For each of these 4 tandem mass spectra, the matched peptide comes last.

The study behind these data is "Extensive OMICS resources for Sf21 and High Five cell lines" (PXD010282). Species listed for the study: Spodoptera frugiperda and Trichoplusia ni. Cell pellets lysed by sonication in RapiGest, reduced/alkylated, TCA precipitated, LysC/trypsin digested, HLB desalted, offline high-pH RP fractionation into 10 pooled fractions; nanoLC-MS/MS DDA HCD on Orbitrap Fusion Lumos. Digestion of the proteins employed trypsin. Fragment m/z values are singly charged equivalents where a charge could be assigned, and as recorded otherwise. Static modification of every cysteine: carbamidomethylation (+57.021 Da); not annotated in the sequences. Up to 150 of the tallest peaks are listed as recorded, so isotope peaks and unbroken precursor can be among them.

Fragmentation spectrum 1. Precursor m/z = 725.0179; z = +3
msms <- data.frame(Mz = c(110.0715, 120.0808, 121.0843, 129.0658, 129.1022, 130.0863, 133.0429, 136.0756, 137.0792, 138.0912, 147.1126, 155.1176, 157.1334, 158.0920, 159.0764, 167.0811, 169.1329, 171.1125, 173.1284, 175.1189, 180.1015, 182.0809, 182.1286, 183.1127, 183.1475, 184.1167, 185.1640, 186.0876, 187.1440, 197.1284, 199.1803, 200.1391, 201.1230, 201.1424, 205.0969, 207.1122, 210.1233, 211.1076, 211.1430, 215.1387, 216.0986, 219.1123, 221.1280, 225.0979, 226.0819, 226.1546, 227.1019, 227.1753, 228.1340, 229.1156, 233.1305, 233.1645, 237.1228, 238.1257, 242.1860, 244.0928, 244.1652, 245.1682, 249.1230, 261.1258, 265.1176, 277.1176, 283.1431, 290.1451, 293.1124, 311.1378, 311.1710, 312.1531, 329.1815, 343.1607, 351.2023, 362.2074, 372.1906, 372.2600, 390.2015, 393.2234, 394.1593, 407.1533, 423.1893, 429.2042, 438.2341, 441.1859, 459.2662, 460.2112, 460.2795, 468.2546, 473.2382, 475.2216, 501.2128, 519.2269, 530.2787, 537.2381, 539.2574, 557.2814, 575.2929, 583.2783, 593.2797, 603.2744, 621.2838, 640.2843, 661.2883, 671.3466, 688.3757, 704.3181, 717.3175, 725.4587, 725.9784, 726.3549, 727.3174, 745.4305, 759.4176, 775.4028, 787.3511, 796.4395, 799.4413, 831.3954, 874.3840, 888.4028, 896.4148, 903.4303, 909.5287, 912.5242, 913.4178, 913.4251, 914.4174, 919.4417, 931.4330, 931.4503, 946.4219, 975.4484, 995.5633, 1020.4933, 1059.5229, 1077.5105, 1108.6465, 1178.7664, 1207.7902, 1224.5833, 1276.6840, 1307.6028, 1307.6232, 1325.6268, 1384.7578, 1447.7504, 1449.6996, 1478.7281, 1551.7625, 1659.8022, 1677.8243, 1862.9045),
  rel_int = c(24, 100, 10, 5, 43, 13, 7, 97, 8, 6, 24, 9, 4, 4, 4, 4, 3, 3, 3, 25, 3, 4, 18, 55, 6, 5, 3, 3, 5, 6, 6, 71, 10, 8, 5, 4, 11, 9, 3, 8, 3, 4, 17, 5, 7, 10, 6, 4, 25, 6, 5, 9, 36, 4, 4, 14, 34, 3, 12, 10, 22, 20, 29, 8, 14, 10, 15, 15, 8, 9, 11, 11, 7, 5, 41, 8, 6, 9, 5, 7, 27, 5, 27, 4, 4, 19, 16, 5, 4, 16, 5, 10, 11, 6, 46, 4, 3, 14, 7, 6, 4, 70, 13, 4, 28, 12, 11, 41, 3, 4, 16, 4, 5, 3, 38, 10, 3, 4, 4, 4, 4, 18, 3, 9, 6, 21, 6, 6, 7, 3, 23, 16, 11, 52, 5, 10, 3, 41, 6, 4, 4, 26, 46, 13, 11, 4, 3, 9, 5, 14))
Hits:
* QVTYENLTFGTCAIHSGFK | 99%
Matched intensity: 59%
Fragment annotation:
- 147.1126: y1
- 351.2023: y3
- 438.2341: y4
- 575.2929: y5
- 688.3757: y6
- 759.4176: y7
- 919.4417: y8
- 1020.4933: y9
- 1077.5105: y10
- 539.2574: y10(2+)
- 1224.5833: y11
- 1325.6268: y12
- 228.1340: b2
- 329.1815: b3
- 621.2838: b5
- 129.1022: y1-18
- 130.0863: y1-17
- 557.2814: y5-18
- 671.3466: y6-17
- 1307.6232: y12-18
- 914.4174: y16-17(2+)
- 210.1233: b2-18
- 211.1076: b2-17
- 311.1710: b3-18
- 312.1531: b3-17
- 475.2216: b4-17
- 603.2744: b5-18
- 717.3175: b6-18
- 831.3954: b7-17
- 931.4503: b8-18
- 931.4330: b17-18(2+)
- 200.1391: a2
- 159.0764: internal GT
- 173.1284: internal VT-28
- 183.1127: internal VT-18
- 187.1440: internal LT-28
- 197.1284: internal LT-18
- 201.1230: internal VT
- 205.0969: internal FG
- 215.1387: internal LT
- 216.0986: internal EN-28
- 221.1280: internal TF-28
- 225.0979: internal HS
- 226.0819: internal EN-18
- 237.1228: internal TY-28
- 244.0928: internal EN
- 249.1230: internal TF
- 265.1176: internal TY
- 293.1124: internal YE
- 362.2074: internal LTF
- 394.1593: internal TYE
- 407.1533: internal YEN
- 110.0715: imm H
- 120.0808: imm F
- 133.0429: imm C(cam)
- 136.0756: imm Y
- 121.0843: imm F 13C
- 137.0792: imm Y 13C
- 184.1167: internal VT-18 13C
- 201.1424: a2 13C
- 238.1257: internal TY-28 13C

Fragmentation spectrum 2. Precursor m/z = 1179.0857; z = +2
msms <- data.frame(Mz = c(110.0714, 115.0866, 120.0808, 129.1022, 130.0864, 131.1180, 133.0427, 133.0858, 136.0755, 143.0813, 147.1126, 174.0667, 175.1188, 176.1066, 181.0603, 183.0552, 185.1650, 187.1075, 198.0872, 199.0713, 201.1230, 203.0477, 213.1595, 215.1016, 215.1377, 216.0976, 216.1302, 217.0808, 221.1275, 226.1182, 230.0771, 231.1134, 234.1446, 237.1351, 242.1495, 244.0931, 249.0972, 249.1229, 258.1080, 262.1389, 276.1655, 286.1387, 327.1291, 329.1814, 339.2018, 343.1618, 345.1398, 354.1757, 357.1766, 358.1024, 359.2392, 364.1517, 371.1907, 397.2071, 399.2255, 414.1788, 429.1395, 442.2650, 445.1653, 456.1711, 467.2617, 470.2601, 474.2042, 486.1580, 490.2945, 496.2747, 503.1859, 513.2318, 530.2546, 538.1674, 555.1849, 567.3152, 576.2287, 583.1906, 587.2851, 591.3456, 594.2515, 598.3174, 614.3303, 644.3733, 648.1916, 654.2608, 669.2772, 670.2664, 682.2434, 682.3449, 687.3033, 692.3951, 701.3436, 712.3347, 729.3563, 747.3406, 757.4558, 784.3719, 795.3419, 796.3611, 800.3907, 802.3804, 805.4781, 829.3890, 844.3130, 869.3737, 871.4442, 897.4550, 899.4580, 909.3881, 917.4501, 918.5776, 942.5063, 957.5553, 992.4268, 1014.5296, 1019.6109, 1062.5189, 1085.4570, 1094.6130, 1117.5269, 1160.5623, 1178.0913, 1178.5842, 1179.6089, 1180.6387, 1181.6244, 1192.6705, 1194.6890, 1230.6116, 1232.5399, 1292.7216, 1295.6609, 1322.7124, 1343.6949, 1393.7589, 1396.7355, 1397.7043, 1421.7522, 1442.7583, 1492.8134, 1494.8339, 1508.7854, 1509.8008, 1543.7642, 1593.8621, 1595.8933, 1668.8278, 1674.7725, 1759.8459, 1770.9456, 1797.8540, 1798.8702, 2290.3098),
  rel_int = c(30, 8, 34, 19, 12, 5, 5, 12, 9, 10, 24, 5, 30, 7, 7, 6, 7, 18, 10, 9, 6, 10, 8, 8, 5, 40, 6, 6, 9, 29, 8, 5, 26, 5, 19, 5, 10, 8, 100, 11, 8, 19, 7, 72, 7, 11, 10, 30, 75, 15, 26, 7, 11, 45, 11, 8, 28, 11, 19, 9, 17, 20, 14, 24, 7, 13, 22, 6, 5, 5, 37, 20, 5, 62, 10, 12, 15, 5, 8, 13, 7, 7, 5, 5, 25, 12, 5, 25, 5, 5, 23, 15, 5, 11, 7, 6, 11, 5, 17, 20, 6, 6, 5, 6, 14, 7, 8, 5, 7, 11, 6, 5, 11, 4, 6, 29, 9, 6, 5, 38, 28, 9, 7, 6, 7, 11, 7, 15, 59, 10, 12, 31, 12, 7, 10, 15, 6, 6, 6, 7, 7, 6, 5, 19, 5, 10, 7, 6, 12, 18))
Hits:
* AADVIQSEFTPQQLFDAVYSK | 99%
Matched intensity: 34%
Fragment annotation:
- 147.1126: y1
- 234.1446: y2
- 397.2071: y3
- 496.2747: y4
- 567.3152: y5
- 682.3449: y6
- 1295.6609: y11
- 1543.7642: y13
- 1759.8459: y15
- 143.0813: b2
- 258.1080: b3
- 357.1766: b4
- 470.2601: b5
- 598.3174: b6
- 129.1022: y1-18
- 130.0864: y1-17
- 115.0866: a2
- 329.1814: a4
- 442.2650: a5
- 286.1387: internal ADV
- 327.1291: internal QSE-18
- 345.1398: internal QSE
- 354.1757: internal PQQ
- 364.1517: internal SEF
- 399.2255: internal ADVI
- 467.2617: internal PQQL
- 614.3303: internal PQQLF
- 729.3563: internal PQQLFD
- 120.0808: imm F
- 136.0755: imm Y

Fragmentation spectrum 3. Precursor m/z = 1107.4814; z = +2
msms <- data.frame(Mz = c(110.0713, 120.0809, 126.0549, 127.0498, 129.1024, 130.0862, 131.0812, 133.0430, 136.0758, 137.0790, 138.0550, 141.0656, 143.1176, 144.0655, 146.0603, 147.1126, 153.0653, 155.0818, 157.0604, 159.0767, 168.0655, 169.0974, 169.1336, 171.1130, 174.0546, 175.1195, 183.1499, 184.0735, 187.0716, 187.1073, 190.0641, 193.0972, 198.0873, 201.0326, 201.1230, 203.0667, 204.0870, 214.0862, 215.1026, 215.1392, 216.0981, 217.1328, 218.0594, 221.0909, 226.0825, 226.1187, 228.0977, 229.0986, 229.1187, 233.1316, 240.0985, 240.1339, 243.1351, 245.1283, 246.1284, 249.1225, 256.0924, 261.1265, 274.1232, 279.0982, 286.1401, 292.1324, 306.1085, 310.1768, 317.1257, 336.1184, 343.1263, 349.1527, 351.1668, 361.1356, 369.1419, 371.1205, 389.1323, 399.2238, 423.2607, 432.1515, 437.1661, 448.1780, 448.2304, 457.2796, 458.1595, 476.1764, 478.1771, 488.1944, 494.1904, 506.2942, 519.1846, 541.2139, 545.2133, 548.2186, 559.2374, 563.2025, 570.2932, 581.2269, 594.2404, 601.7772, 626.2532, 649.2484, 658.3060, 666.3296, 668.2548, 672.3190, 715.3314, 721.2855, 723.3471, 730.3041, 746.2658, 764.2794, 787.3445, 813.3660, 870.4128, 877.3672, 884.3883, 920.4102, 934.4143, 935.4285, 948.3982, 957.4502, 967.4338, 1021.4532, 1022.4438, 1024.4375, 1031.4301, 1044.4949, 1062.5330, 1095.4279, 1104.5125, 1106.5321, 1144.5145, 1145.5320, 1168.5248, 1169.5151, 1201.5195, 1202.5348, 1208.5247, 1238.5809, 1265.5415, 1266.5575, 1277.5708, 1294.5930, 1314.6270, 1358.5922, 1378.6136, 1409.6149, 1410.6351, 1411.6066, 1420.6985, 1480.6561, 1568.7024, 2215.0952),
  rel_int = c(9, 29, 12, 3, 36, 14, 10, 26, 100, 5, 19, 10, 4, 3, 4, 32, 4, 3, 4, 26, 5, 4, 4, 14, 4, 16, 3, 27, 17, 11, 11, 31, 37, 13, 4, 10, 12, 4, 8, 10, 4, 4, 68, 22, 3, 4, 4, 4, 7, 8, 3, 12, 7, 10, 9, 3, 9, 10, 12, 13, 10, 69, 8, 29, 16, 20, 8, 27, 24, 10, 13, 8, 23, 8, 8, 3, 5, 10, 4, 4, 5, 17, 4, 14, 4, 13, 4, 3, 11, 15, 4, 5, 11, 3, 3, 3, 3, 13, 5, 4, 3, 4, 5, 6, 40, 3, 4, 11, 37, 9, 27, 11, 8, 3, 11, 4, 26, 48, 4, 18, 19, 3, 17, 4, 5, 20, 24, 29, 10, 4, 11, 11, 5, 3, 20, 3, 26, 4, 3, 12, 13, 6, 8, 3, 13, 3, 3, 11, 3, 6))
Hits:
* KEEM(ox)DDLAM(ox)LGIDASDVGCL | 90%
Matched intensity: 18%
Fragment annotation:
- 292.1324: y2
- 349.1527: y3
- 448.2304: y4
- 649.2484: b5
- 764.2794: b6
- 877.3672: b7
- 948.3982: b8
- 1095.4279: b9
- 1208.5247: b10
- 1265.5415: b11
- 1378.6136: b12
- 274.1232: y2-18
- 240.1339: b2-18
- 746.2658: b6-18
- 813.3660: b7-64
- 1031.4301: b9-64
- 1144.5145: b10-64
- 1314.6270: b12-64
- 133.0430: imm C(cam)

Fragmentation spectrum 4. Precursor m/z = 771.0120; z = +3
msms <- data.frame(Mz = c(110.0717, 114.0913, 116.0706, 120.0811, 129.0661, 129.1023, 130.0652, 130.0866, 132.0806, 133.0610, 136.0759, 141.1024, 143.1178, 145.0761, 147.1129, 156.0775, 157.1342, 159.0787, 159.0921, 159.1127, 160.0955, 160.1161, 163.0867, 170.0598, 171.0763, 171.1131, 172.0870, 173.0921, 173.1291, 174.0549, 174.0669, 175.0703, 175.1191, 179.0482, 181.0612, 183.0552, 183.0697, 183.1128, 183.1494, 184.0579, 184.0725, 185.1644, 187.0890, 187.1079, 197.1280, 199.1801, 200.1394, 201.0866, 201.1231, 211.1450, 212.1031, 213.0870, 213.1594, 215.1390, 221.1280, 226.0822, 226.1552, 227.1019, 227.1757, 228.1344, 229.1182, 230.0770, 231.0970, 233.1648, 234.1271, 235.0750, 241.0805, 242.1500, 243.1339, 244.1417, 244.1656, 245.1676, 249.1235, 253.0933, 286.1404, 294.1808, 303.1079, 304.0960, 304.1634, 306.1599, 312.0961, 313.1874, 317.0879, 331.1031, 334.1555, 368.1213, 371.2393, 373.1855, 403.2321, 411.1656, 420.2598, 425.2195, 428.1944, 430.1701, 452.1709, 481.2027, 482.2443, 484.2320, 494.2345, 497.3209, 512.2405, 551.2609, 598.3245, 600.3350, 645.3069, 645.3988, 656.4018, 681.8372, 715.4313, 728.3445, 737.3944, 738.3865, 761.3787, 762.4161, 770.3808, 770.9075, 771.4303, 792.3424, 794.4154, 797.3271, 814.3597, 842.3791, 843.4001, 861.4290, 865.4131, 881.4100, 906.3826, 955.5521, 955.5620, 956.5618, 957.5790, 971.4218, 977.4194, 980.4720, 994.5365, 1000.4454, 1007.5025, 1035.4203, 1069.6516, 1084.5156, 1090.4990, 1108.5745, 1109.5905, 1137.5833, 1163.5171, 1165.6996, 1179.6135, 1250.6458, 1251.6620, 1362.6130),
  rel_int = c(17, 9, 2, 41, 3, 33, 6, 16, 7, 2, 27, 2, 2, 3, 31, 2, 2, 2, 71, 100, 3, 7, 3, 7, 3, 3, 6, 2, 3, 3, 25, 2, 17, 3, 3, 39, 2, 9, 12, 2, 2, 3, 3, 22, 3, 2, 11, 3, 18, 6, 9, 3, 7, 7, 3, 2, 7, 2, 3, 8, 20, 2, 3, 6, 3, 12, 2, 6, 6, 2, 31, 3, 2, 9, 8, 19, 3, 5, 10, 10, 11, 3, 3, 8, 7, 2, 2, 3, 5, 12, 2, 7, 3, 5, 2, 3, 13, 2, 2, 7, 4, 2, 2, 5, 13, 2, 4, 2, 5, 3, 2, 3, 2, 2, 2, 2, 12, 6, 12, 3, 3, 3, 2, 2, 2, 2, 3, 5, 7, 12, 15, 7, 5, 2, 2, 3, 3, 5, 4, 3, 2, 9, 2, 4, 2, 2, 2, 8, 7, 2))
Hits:
* SVWFLDHDYLENM(ox)YGMFK | 99%
Matched intensity: 40%
Fragment annotation:
- 147.1129: y1
- 294.1808: y2
- 425.2195: y3
- 482.2443: y4
- 645.3069: y5
- 792.3424: y6
- 906.3826: y7
- 1035.4203: y8
- 187.1079: b2
- 373.1855: b3
- 1000.4454: b8
- 1163.5171: b9
- 129.1023: y1-18
- 130.0866: y1-17
- 728.3445: y6-64
- 971.4218: y8-64
- 1084.5156: y9-64
- 159.1127: a2
- 368.1213: internal DHD
- 481.2027: internal LDHD
- 110.0717: imm H
- 120.0811: imm F
- 136.0759: imm Y
- 159.0921: imm W
- 160.0955: imm W 13C
- 160.1161: a2 13C